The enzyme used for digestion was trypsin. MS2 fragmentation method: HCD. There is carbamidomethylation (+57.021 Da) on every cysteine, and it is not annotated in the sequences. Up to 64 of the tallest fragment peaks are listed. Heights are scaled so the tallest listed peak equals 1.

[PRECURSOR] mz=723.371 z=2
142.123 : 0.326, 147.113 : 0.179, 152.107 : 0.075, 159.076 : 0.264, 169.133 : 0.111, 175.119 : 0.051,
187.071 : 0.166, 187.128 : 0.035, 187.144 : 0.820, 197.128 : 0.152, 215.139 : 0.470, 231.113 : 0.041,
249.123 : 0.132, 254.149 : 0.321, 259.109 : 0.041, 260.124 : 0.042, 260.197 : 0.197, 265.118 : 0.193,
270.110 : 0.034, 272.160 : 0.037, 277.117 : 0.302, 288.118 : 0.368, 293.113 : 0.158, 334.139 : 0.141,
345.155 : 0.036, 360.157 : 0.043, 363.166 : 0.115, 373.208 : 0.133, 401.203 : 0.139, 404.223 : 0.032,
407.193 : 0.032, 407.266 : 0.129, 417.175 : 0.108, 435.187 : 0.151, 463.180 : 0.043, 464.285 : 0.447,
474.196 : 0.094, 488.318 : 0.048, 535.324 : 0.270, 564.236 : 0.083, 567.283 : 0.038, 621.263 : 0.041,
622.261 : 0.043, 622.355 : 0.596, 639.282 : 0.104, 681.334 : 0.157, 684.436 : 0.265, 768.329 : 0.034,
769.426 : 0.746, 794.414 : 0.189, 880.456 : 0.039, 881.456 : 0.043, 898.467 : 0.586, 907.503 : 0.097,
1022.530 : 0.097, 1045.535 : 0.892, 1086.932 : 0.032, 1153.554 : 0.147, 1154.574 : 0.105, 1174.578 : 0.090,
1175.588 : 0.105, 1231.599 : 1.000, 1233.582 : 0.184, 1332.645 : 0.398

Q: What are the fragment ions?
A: 1231.599 y11, 1045.535 y9, 187.144 a2, 769.426 y7, 622.355 y6, 898.467 y8, 215.139 b2, 464.285 y4, 1332.645 y12, 288.118 int TGE, 254.149 b3-H2O, 277.117 int EF, 535.324 y5, 159.076 int TG, 260.197 y2, 147.113 y1, 187.071 int GE, 197.128 b2-H2O, 435.187 int TGEF, 334.139 int GEF, 401.203 b4, 373.208 a4, 249.123 int EF-CO, 407.266 y3, 363.166 int FSAG, 1175.588 y10+i, 1174.578 y10, 881.456 y8-H2O+i, 463.180 int GEFE, 259.109 int EF-H2O, 880.456 y8-H2O, 272.160 b3, 270.110 int TGE-H2O

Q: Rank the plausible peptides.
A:
  ITGEFEFSAGFIK (confidence 0.99)
Probably co-isolated: YEMDLLNYATGR, 2+, precursor 723.34. Ions: 175.119 y1, 293.113 b2, 404.223 y4, 681.334 y6, 794.414 y7, 907.503 y8, 1022.530 y9